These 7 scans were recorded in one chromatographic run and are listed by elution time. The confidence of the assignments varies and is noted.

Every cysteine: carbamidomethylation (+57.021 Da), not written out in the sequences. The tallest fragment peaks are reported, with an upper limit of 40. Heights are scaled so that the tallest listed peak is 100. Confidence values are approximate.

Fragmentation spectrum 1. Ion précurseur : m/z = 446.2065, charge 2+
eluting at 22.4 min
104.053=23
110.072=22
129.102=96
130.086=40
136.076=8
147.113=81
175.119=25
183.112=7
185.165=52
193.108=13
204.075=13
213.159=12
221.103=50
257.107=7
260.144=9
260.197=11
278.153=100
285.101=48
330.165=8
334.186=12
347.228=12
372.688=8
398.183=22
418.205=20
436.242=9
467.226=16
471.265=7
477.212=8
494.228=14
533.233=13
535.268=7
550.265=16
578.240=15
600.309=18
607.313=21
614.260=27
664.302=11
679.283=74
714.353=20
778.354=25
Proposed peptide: M[Oxidation]HITDMK, probability 99%
Ions assigned:
104.053=23 immonium M
110.072=22 immonium H
129.102=96 y1-H2O
130.086=40 y1-NH3
136.076=8 ?
147.113=81 y1
175.119=25 ?
183.112=7 ?
185.165=52 ?
193.108=13 ?
204.075=13 ?
213.159=12 ?
221.103=50 b2-CH4SO
257.107=7 a2
260.144=9 y2-H2O
260.197=11 ?
278.153=100 y2
285.101=48 b2
330.165=8 internal ITD
334.186=12 b3-CH4SO
347.228=12 ?
372.688=8 y6 2+
398.183=22 b3
418.205=20 ?
436.242=9 ?
467.226=16 internal HITD
471.265=7 ?
477.212=8 ?
494.228=14 y4
533.233=13 ?
535.268=7 ?
550.265=16 b5-CH4SO
578.240=15 ?
600.309=18 ?
607.313=21 y5
614.260=27 b5
664.302=11 ?
679.283=74 ?
714.353=20 ?
778.354=25 ?

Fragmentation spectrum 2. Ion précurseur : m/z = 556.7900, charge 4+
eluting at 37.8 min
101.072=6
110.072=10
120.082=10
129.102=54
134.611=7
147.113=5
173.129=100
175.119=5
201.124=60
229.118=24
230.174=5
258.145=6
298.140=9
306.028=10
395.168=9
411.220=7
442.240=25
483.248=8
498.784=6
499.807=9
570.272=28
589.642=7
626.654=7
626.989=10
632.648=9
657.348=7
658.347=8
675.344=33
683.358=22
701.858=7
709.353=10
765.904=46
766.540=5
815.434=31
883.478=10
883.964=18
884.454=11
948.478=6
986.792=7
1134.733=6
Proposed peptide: SLGAEHVITEEELRRPEMK, probability 90%
Ions assigned:
101.072=6 ?
110.072=10 immonium H
120.082=10 ?
129.102=54 y1-H2O
134.611=7 ?
147.113=5 y1
173.129=100 a2
175.119=5 ?
201.124=60 b2
229.118=24 ?
230.174=5 ?
258.145=6 b3
298.140=9 b6 2+
306.028=10 ?
395.168=9 internal GAEH
411.220=7 ?
442.240=25 ?
483.248=8 ?
498.784=6 ?
499.807=9 ?
570.272=28 ?
589.642=7 y14 3+
626.654=7 ?
626.989=10 ?
632.648=9 y15 3+
657.348=7 ?
658.347=8 ?
675.344=33 y17 3+
683.358=22 ?
701.858=7 ?
709.353=10 y11 2+
765.904=46 y12 2+
766.540=5 ?
815.434=31 y13 2+
883.478=10 ?
883.964=18 y14 2+
884.454=11 ?
948.478=6 y15 2+
986.792=7 ?
1134.733=6 ?

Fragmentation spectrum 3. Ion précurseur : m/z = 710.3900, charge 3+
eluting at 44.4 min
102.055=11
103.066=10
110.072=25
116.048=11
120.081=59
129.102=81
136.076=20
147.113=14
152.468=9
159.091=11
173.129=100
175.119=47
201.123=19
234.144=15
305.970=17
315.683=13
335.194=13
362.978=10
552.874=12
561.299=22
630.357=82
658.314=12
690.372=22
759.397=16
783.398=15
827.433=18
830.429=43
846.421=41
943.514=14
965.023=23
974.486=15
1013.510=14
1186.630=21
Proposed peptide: SIGDLDLKTSGVIAEPETKR, probability 90%
Ions assigned:
102.055=11 immonium E
103.066=10 ?
110.072=25 ?
116.048=11 ?
120.081=59 ?
129.102=81 ?
136.076=20 ?
147.113=14 ?
152.468=9 ?
159.091=11 ?
173.129=100 a2
175.119=47 y1
201.123=19 b2
234.144=15 ?
305.970=17 ?
315.683=13 y5 2+
335.194=13 ?
362.978=10 ?
552.874=12 ?
561.299=22 ?
630.357=82 y5
658.314=12 ?
690.372=22 ?
759.397=16 y6
783.398=15 ?
827.433=18 ?
830.429=43 y7
846.421=41 ?
943.514=14 b9
965.023=23 y18 2+
974.486=15 ?
1013.510=14 b10-NH3
1186.630=21 b12

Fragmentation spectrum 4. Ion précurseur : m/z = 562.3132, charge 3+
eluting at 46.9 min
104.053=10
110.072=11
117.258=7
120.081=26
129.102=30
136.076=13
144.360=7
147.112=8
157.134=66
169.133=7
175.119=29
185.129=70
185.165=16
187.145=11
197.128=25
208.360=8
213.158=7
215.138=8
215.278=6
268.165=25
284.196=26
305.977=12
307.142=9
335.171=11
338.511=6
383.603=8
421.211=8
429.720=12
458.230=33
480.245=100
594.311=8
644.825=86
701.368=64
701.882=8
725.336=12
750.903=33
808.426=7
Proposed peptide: ALVITLDTPVCGNRR, probability 99%
Ions assigned:
104.053=10 ?
110.072=11 ?
117.258=7 ?
120.081=26 ?
129.102=30 ?
136.076=13 ?
144.360=7 ?
147.112=8 ?
157.134=66 a2
169.133=7 internal PV-CO
175.119=29 y1
185.129=70 b2
185.165=16 ?
187.145=11 internal IT-CO
197.128=25 internal PV
208.360=8 ?
213.158=7 ?
215.138=8 internal IT
215.278=6 ?
268.165=25 ?
284.196=26 b3
305.977=12 ?
307.142=9 ?
335.171=11 ?
338.511=6 ?
383.603=8 ?
421.211=8 y7-NH3 2+
429.720=12 y7 2+
458.230=33 ?
480.245=100 y8 2+
594.311=8 ?
644.825=86 y11 2+
701.368=64 y12 2+
701.882=8 ?
725.336=12 ?
750.903=33 y13 2+
808.426=7 ?

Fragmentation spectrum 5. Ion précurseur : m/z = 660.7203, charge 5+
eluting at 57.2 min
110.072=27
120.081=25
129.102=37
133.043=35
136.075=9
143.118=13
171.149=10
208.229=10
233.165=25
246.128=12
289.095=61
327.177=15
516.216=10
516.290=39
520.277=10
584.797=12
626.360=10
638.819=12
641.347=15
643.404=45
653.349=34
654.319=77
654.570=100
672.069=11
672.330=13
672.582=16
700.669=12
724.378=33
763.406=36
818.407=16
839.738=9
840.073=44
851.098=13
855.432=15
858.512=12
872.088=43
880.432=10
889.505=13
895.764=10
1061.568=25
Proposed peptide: AGCQVVAPSDMM[Oxidation]DGRVEAIKEALMAHGLGNR, probability 45%; AGCQVVAPSDM[Oxidation]MDGRVEAIKEALMAHGLGNR, probability 45%
These differ only in where the modification sits.
Ions assigned, assuming the first:
110.072=27 immonium H
120.081=25 ?
129.102=37 ?
133.043=35 immonium C(cam)
136.075=9 ?
143.118=13 ?
171.149=10 ?
208.229=10 ?
233.165=25 ?
246.128=12 ?
289.095=61 b3
327.177=15 y6 2+
516.216=10 b5
516.290=39 y5
520.277=10 y10 2+
584.797=12 y11 2+
626.360=10 ?
638.819=12 ?
641.347=15 y18 3+
643.404=45 ?
653.349=34 y6
654.319=77 ?
654.570=100 ?
672.069=11 ?
672.330=13 ?
672.582=16 ?
700.669=12 ?
724.378=33 y7
763.406=36 ?
818.407=16 ?
839.738=9 y23 3+
840.073=44 ?
851.098=13 ?
855.432=15 y8
858.512=12 ?
872.088=43 y24 3+
880.432=10 ?
889.505=13 ?
895.764=10 y25 3+
1061.568=25 ?

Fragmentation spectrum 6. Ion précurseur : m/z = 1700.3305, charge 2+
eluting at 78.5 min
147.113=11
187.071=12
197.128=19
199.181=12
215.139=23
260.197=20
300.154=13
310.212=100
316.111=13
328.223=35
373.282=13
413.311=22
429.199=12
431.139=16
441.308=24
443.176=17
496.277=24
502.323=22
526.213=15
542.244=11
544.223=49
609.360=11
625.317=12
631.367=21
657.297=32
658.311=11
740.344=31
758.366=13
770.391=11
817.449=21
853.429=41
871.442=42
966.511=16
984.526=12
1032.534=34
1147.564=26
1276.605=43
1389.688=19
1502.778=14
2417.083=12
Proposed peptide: LTIIGEEDLPSEEVDQELIEDSQWEEILK, probability 99%
Ions assigned:
147.113=11 y1
187.071=12 internal GE
197.128=19 b2-H2O
199.181=12 ?
215.139=23 b2
260.197=20 y2
300.154=13 internal IGE
310.212=100 b3-H2O
316.111=13 ?
328.223=35 b3
373.282=13 y3
413.311=22 a4
429.199=12 internal IGEE
431.139=16 internal GEED
441.308=24 b4
443.176=17 internal PSEE
496.277=24 ?
502.323=22 y4
526.213=15 ?
542.244=11 internal PSEEV
544.223=49 ?
609.360=11 b6-H2O
625.317=12 ?
631.367=21 y5
657.297=32 ?
658.311=11 ?
740.344=31 ?
758.366=13 ?
770.391=11 ?
817.449=21 y6
853.429=41 b8-H2O
871.442=42 b8
966.511=16 b9-H2O
984.526=12 b9
1032.534=34 y8
1147.564=26 y9
1276.605=43 y10
1389.688=19 y11
1502.778=14 y12
2417.083=12 ?

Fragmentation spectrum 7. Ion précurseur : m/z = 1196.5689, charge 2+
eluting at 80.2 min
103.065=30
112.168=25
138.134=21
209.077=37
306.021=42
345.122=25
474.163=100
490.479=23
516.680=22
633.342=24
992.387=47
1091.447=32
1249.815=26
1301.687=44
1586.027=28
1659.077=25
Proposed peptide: [Acetyl]-ACAEFSFHVPSLEELAGVMQK, probability 90%
Ions assigned:
103.065=30 ?
112.168=25 ?
138.134=21 ?
209.077=37 ?
306.021=42 ?
345.122=25 b3
474.163=100 b4
490.479=23 ?
516.680=22 ?
633.342=24 y6
992.387=47 b8
1091.447=32 b9
1249.815=26 ?
1301.687=44 y12
1586.027=28 ?
1659.077=25 ?

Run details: This sample is of Homo sapiens origin. Sample conditions: run type: fraction series; material: kidney cortex biopsy, pooled; fraction: gel slice 16. Protease: trypsin. Instrument for these spectra: Q Exactive HF.